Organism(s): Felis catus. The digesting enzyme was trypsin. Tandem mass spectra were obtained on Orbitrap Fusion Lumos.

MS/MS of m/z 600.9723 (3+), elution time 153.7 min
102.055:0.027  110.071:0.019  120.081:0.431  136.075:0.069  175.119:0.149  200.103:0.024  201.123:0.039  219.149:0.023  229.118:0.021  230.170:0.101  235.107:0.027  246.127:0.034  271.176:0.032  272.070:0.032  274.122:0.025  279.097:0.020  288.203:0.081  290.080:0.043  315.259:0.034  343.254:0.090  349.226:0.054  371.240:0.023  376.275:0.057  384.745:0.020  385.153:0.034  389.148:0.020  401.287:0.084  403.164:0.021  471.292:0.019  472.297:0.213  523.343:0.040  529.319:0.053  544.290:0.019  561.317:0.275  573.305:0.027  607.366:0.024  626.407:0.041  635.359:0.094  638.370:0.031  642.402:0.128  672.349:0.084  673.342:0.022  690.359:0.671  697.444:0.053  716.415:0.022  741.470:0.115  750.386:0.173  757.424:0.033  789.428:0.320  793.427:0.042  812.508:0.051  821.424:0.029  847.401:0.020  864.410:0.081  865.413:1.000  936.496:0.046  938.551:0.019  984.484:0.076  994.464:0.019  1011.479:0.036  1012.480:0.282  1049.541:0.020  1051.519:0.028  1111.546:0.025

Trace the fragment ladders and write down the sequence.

Given a precursor m/z of 600.9723 and a charge of 3+, the neutral mass equals 1799.895 Da.

y ladder, starting at 19.018 for water plus a proton, read from the C-terminus:
y1 175.119: +156.101 = R
y2 288.203: +113.084 = L/I
y3 401.287: +113.084 = L/I
y4 561.317: +160.030 = C(+57.02)
y5 690.359: +129.042 = E
y6 789.428: +99.069 = V
y7 936.496: +147.068 = F
y8 1051.519: +115.023 = D
Between the last y ion and the whole peptide (MH+): 749.38 = a gap, left open

b series | from N-terminus | start H+ (1.007):
b1 343.254: +342.247 = L/I with the terminal +229.16
b2 472.297: +129.043 = E
b3 635.359: +163.062 = Y
b4 750.386: +115.027 = D
b5 865.413: +115.027 = D
b6 1012.480: +147.067 = F
b7 1111.546: +99.066 = V

Peptide: [TMT6plex]-IEYDDFVEC[Carbamidomethyl]LLR | calculated mass: 1799.897 Da. Caveat: nothing in these steps tells L from I.

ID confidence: 99%
Fragment matches:
ion	m/z
imm(E)	102.055
imm(F)	120.081
imm(Y)	136.075
y1	175.119
VE-CO internal	201.123
VE internal	229.118
intact tag	230.170
C[Carbamidomethyl]L-CO internal	246.127
y2-NH3	271.176
EC[Carbamidomethyl]-H2O internal	272.070
C[Carbamidomethyl]L internal	274.122
YD internal	279.097
y2	288.203
EC[Carbamidomethyl] internal	290.080
a1	315.259
b1	343.254
EC[Carbamidomethyl]L-H2O internal	385.153
VEC[Carbamidomethyl] internal	389.148
y3	401.287
EC[Carbamidomethyl]L internal	403.164
b2	472.297
y4-NH3	544.290
y4	561.317
a3	607.366
b3	635.359
y5-H2O	672.349
y5	690.359
b4	750.386
y6	789.428
b5-H2O	847.401
b5	865.413
y7	936.496
a6	984.484
b6-H2O	994.464
b6	1012.480
y8	1051.519
b7	1111.546